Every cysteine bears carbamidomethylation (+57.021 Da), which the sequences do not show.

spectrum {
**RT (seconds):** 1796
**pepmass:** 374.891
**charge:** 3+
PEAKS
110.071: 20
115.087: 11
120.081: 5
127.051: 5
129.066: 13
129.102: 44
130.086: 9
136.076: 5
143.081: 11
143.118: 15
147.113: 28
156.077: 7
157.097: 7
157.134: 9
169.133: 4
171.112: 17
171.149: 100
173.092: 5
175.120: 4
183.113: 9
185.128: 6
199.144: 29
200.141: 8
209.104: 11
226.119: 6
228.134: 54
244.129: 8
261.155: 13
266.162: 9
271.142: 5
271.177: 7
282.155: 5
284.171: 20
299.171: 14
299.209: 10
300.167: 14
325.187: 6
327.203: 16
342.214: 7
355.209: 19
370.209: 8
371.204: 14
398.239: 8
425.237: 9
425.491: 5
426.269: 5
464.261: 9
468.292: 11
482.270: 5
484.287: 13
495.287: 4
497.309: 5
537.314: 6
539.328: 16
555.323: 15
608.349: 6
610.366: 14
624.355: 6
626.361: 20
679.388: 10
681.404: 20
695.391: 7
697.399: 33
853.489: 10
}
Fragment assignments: 147.113 y1 +K; 284.171 y2 +H; 626.361 y6; 697.399 y7 +A; 853.489 y9 +GV; 199.144 b2 +VV; 327.203 b4 +AG; 426.269 b5 +V; 497.309 b6 +A; 129.102 y1-H2O; 130.086 y1-NH3; 266.162 y2-H2O; 608.349 y6-H2O; 679.388 y7-H2O; 171.149 a2; 299.209 a4; 226.119 int. ATA-H2O; 228.134 int. VAG; 244.129 int. ATA; 299.171 int. AGVA; 110.071 imm H
Top candidate: VVAGVATALGHK, 0.95
Calculated monoisotopic mass: 1121.6557 Da
Matched intensity: 54%
Backbone bonds with an ion: 7 of 11
Source protein: Beta-globin (Hbbt1, A8DUP7)
Position in protein: 134-145
Observed mass: 1121.651 Da
Residues whose order the peaks leave open: T7-G10

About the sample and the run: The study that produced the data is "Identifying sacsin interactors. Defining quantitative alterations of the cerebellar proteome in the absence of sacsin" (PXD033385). The study's record names Homo sapiens and Mus musculus. Sample details: strain: C57BL/6; material: cerebellum; genotype: wild type; extract: whole tissue lysate (8 M urea); method: Orbitrap Exploris 480. Proteins were digested with trypsin. The method of fragmentation was HCD.